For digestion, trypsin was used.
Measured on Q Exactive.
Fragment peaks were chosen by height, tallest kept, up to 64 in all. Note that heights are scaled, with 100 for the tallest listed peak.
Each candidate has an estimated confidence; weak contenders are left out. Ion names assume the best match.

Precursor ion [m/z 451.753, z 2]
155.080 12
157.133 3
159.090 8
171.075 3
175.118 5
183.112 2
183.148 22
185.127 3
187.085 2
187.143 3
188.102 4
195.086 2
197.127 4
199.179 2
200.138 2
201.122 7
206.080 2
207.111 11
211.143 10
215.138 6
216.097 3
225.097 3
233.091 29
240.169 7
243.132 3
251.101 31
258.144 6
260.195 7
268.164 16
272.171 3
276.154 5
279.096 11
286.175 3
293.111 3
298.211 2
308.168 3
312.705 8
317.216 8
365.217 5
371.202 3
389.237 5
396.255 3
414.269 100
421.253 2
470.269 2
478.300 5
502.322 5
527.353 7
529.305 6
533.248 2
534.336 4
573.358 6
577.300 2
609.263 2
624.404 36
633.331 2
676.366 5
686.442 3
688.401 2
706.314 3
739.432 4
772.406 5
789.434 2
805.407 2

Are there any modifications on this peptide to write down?
No, none.

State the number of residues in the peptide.
It contains 8 residues.

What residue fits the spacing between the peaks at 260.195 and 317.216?
They sit 57.021 apart, and that matches glycine (G) (residue mass 57.021).

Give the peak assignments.
y2 +IK	260.195
y3 +G	317.216
y4 +P	414.269
y5 +L	527.353
y6 +P	624.404
y6^2	312.705
y7 +D	739.432
b2 +YD	279.096
y4-H2O	396.255
a2	251.101
int(PG)	155.080
int(PL-CO)	183.148
int(PL)	211.143
int(LPG)	268.164
int(PLPG)	365.217
int(PLPGI)	478.300

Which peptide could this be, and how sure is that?
YDPLPGIK - 99%